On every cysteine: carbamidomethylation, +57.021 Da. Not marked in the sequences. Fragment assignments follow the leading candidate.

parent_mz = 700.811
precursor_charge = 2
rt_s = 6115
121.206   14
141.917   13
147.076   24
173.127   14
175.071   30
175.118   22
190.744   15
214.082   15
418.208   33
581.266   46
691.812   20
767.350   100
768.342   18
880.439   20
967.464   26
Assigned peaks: y_1 at 175.118, y_4 at 418.208, y_5 at 581.266, y_6 at 767.350, y_7 at 880.439, y_8 at 967.464, b_2 at 175.071, b_3-18 at 214.082, a_2 at 147.076, parent-18(2+) at 691.812
Likeliest peptide: SSGSDSIWYGADR
Confidence: 0.99
Modified residues: none
Molecular formula: C59H85N17O23
Intensity explained: 82%
Bond coverage: 7 of 12
Precursor neutral mass: 1399.607 Da

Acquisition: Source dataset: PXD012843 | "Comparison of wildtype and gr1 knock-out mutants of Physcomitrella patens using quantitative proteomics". The analysed material came from Physcomitrium patens. Conditions of this sample: material: protonema; treatment: high light; time: 1 h; mixed genotypes: wild type background (plastid roGFP2 sensor line) and gr1 knockout. Enzyme used for proteolysis: trypsin. Instrument = Q Exactive; fragmentation = HCD.